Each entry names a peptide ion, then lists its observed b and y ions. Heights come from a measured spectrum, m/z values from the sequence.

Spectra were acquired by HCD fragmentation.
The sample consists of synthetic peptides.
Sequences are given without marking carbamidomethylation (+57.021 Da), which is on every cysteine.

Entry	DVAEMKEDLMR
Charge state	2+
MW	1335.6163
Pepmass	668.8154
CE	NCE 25
       m/z       相対強度         帰属
   175.119         15        y_1
   215.103         27        b_2
   286.140         17        b_3
   306.159          4        y_2
   415.182         29        b_4
   419.243         25        y_3
   461.728         11     y_7 2+
   526.249         13     y_8 2+
   534.270         11        y_4
   561.768        100     y_9 2+
   611.302         37    y_10 2+
   663.313         29        y_5
   791.408         42        y_6
   803.360          4        b_7
   918.387         20        b_8
   922.448         42        y_7
  1051.491         20        y_8
  1122.528         25        y_9

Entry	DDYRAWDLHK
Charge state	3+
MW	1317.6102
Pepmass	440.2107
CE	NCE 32
       m/z       相対強度         帰属
   147.113        100        y_1
   199.132         11     y_3 2+
   231.061         19        b_2
   256.645          4     y_4 2+
   275.616          6     b_4 2+
   284.172         49        y_2
   397.256         36        y_3
   463.254         13     y_7 2+
   512.283         45        y_4
   544.785         61     y_8 2+
   550.226          9        b_4
   602.299         24     y_9 2+
   621.263         11        b_5
   698.362         10        y_5
   807.342         27        b_6
   922.369         13        b_7

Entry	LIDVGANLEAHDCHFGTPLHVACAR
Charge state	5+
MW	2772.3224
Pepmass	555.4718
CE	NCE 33
       m/z       相対強度         帰属
   175.119         26        y_1
   227.175         74        b_2
   246.156          9        y_2
   342.202         53        b_3
   357.179         90     y_6 2+
   406.187         13        y_3
   462.248         71     y_8 2+
   477.224         98        y_4
   509.243         12    y_13 3+
   512.771          8     y_9 2+
   541.282         25    y_10 2+
   576.292         89        y_5
   593.272         31    y_15 3+
   614.816         32    y_11 2+
   616.951         45    y_16 3+
   617.621         25    b_17 3+
   659.965         47    y_17 3+
   683.346         10    y_12 2+
   697.660         35    y_18 3+
   713.351         60        y_6
   735.674         37    y_19 3+
   759.353         18    y_20 3+
   763.361         16    y_13 2+
   773.359         22    b_14 2+
   778.360        100    y_21 3+
   811.383         19    y_22 3+
   820.875         25    y_14 2+
   826.435         16        y_7
   889.404         28    y_15 2+
   923.488         65        y_8
   924.923         32    y_16 2+
   925.928         15    b_17 2+
   989.444         23    y_17 2+
  1081.557         24       y_10
  1228.625         10       y_11

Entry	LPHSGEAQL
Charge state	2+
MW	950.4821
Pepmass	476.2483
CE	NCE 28
       m/z       相対強度         帰属
   132.102         84        y_1
   260.160          7        y_2
   346.672         17     b_7 2+
   348.203          8        b_3
   410.701         26     b_8 2+
   621.299         41        b_6
   692.336        100        b_7
   820.395         79        b_8

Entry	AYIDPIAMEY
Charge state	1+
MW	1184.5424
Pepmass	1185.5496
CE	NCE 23
       m/z       相対強度         帰属
   235.108          2        b_2
   311.124          1        y_2
   348.192          1        b_3
   442.164          2        y_3
   463.219         11        b_4
   513.201          3        y_4
   560.271         14        b_5
   626.285          1        y_5
   673.356         48        b_6
   723.338         92        y_6
   744.393         79        b_7
   838.365         29        y_7
   875.433         94        b_8
   951.449          7        y_8
  1004.476        100        b_9
  1114.513          1        y_9

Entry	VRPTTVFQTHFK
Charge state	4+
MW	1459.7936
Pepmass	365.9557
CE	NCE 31
       m/z       相対強度         帰属
   147.113        100        y_1
   256.177         45        b_2
   294.181         41        y_2
   353.230          9        b_3
   401.235          5     b_7 2+
   404.211         44     y_6 2+
   431.240         34        y_3
   454.277         33        b_4
   532.288         59        y_4
   555.325         53        b_5
   654.393          5        b_6
   660.346         36        y_5
   807.415         39        y_6

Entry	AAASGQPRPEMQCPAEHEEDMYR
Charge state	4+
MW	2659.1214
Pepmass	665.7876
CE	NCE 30
       m/z       相対強度         帰属
   143.081         57        b_2
   175.119          8        y_1
   214.119         12        b_3
   235.115          2     y_3 2+
   301.151          3        b_4
   338.182          1        y_2
   358.172          1        b_5
   469.223         15        y_3
   486.231          3        b_6
   490.201         18     y_7 2+
   522.210          1    y_12 3+
   554.722          5     y_8 2+
   584.250          4        y_4
   638.767         28    y_10 2+
   713.292          8        y_5
   718.782          8    y_11 2+
   725.640         49    y_17 3+
   768.326          5    y_18 3+
   787.333         31    y_19 3+
   816.344         71    y_20 3+
   840.023        100    y_21 3+
   842.335         14        y_6
   863.702         11    y_22 3+
   961.379          4    y_15 2+
   979.394         14        y_7
  1087.956          4    y_17 2+
  1108.436          6        y_8
  1179.474          4        y_9
  1180.496          2    y_19 2+
  1243.512          2    b_22 2+
  1276.526         12       y_10
  1436.557          2       y_11

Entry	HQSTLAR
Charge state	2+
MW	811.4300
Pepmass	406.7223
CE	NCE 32
       m/z       相対強度         帰属
   175.119         43        y_1
   246.156          8        y_2
   266.125         22        b_2
   353.157          1        b_3
   359.240          5        y_3
   454.204          2        b_4
   460.288         10        y_4
   547.320         93        y_5
   675.378        100        y_6

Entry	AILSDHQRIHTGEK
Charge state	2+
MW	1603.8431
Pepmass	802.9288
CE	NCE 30
       m/z       相対強度         帰属
   147.113         15        y_1
   185.128         34        b_2
   333.177         22        y_3
   434.225         52        y_4
   553.297        100     y_9 2+
   571.283         19        y_5
   586.320         15    b_10 2+
   637.330         14        b_6
   654.326         33    y_11 2+
   665.355         19    b_12 2+
   684.367         12        y_6
   710.868         58    y_12 2+
   729.876         82    b_13 2+
   767.410         11    y_13 2+
   840.469         19        y_7
   921.490         12        b_8
   968.527         16        y_8
  1034.574         24        b_9
  1105.586         22        y_9
  1171.633         31       b_10
  1307.645         24       y_11
  1420.729         19       y_12